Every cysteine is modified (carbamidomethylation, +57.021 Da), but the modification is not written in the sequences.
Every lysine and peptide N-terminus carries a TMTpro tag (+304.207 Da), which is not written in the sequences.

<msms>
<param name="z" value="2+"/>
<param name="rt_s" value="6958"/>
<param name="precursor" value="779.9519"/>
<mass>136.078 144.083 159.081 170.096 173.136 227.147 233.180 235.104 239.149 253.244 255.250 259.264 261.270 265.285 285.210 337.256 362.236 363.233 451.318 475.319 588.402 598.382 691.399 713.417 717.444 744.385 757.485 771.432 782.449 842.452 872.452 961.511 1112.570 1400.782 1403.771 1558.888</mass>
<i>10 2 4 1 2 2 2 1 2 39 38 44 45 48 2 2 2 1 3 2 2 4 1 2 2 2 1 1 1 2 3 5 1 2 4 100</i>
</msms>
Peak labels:
y1+ +K: 451.32
y2+ +F: 598.38
y3+ +D: 713.42
y4+ +E: 842.45
b1+ +G: 362.24
b2+ +L: 475.32
b3+ +L: 588.40
b4+ +E: 717.44
b6+ +ED: 961.51
prec-NH3++: 771.43
prec+: 1558.89
Peptide call: GLLEEDFK
Assignment confidence: 0.90
Mods: only the fixed ones
Calculated mass: 1557.8900 Da
Bond coverage: 7 of 7
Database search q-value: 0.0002
Order not shown by the fragments: none

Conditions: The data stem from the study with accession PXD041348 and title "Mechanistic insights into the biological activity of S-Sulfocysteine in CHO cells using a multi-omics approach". Organism: Cricetulus griseus. The sample: run type: fraction series; strain: CHO-K1 GS; material: cells; extract: tryptic peptides, high pH reversed-phase fraction; fraction: fraction 2. Cleavage enzyme: trypsin. Instrument: timsTOF Pro.